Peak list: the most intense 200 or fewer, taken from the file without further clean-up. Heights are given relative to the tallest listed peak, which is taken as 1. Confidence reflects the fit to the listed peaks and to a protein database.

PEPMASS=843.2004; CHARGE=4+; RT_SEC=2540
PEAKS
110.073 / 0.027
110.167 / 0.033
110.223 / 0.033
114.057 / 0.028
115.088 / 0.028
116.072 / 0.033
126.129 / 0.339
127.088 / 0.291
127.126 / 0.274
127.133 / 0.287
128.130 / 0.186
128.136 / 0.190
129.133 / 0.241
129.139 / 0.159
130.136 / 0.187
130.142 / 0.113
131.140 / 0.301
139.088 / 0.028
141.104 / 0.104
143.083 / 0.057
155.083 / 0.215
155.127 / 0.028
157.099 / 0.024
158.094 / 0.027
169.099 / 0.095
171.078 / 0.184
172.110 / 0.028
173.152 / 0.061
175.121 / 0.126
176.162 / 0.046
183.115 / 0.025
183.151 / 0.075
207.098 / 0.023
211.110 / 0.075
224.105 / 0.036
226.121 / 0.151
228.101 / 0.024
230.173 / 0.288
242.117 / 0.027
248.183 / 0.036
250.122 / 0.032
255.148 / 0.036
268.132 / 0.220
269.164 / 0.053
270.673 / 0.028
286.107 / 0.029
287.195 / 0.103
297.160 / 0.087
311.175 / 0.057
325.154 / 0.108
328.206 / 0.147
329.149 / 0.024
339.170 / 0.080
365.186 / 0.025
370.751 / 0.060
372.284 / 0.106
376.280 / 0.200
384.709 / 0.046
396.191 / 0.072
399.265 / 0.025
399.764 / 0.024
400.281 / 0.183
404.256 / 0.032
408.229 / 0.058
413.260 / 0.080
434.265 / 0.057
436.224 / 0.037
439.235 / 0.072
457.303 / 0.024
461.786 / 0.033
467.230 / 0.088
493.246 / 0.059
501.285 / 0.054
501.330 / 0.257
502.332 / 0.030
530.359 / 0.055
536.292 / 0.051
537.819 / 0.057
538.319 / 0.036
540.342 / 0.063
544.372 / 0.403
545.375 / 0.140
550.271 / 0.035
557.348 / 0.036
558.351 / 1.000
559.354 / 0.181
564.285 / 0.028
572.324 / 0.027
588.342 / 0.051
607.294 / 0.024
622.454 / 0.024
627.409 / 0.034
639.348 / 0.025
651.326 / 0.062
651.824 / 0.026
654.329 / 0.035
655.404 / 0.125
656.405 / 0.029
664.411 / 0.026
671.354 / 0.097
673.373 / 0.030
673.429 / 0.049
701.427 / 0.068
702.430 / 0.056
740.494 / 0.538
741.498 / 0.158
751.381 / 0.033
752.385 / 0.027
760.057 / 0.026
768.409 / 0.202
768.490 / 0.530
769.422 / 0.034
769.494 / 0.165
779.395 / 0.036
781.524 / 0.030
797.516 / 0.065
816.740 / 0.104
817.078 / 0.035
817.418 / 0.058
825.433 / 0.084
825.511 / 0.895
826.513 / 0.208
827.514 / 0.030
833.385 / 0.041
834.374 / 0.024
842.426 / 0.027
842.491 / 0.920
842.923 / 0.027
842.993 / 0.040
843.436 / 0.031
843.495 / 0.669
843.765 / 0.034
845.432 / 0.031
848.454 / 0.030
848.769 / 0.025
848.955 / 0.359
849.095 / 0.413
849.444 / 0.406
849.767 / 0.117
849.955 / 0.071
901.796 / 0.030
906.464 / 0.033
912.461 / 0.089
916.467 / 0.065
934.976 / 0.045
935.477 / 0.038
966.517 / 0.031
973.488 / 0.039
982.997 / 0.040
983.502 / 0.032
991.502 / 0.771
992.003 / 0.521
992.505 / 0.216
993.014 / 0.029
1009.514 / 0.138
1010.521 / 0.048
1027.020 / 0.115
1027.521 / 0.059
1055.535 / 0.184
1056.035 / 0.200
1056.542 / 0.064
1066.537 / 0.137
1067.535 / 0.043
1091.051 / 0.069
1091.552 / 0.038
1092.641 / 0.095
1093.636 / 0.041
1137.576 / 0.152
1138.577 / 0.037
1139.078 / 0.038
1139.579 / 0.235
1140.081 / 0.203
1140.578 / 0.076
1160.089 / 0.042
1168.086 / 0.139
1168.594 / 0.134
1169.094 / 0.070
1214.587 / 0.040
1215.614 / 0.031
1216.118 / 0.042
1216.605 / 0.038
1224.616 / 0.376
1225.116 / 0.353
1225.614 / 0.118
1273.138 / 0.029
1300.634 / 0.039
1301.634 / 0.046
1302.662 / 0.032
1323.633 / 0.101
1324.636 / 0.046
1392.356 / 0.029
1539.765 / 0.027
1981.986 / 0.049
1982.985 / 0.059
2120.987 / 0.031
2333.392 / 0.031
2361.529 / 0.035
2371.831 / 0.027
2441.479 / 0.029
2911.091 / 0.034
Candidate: (tmt)-GLTGPIGPP(ox)GPAGAP(ox)GDK(tmt)GEAGP(ox)SGPP(ox)GPTGAR (medium, 70%)
Observed mass: 3368.772 Da
Peak labels:
126.13  reporter
127.09  int. GP-CO
127.13  reporter
127.13  reporter
128.13  reporter
128.14  reporter
129.13  reporter
129.14  reporter
130.14  reporter
130.14  reporter
131.14  reporter
141.10  int. PA-CO
143.08  int. P(ox)G-CO
155.08  int. GP
158.09  y1-NH3
169.10  int. PA
171.08  int. P(ox)G
175.12  y1
183.12  int. PP(ox)-CO
211.11  int. PP(ox)
226.12  int. GPA
230.17  tag ion
242.12  int. GAP(ox)
268.13  int. GPP(ox)
286.11  int. P(ox)GD
287.20  b1
297.16  int. PAGA
325.15  int. GPP(ox)G
329.15  int. AGP(ox)S
339.17  int. P(ox)GPA
365.19  int. PP(ox)GP
372.28  a2
384.71  y8(2+)
396.19  int. P(ox)GPAG
400.28  b2
436.22  int. PP(ox)GPA
467.23  int. P(ox)GPAGA
493.25  int. PP(ox)GPAG
501.29  y5
501.33  b3
502.33  b3 iso1
530.36  a4
540.34  b4-H2O
558.35  b4
559.35  b4 iso1
627.41  a5
654.33  y7-NH3
655.40  b5
656.41  b5 iso1
671.35  y7
740.49  a6
741.50  a6 iso1
751.38  y8-NH3
752.39  y8-NH3 iso1
760.06  y23(3+)
768.41  y8
768.49  b6
769.49  b6 iso1
797.52  a7
816.74  y25(3+)
817.08  y25(3+) iso1
817.42  y25(3+) iso2
825.43  y9
825.51  b7
826.51  b7 iso1
827.51  b7 iso2
848.96  y16(2+)
849.10  y26(3+)
906.46  y17(2+)
912.46  y10
934.98  y18(2+)
935.48  y18(2+) iso1
983.00  y19-NH3(2+)
983.50  y19-NH3(2+) iso1
991.50  y19(2+)
992.00  y19(2+) iso1
992.51  y19(2+) iso2
993.01  y19(2+) iso3
1027.02  y20(2+)
1027.52  y20(2+) iso1
1055.54  y21(2+)
1056.04  y21(2+) iso1
1056.54  y21(2+) iso2
1091.05  y22(2+)
1091.55  y22(2+) iso1
1092.64  b10
1093.64  b10 iso1
1139.58  y23(2+)
1140.08  y23(2+) iso1
1140.58  y23(2+) iso2
1168.09  y24(2+)
1168.59  y24(2+) iso1
1169.09  y24(2+) iso2
1215.61  y25-H2O(2+)
1216.12  y25-H2O(2+) iso1
1224.62  y25(2+)
1225.12  y25(2+) iso1
1225.61  y25(2+) iso2
1273.14  y26(2+)
1301.63  y27(2+)
1981.99  y19
1982.99  y19 iso1

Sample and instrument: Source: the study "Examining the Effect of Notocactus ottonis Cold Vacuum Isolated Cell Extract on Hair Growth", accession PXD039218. Recorded for this sample: organism: Mus musculus; material: skin; treatment: vehicle (propylene glycol, ethanol, water); time: 1 week; fraction: 4. Proteins were subjected to digestion with trypsin. Data were collected with HCD fragmentation on Q Exactive.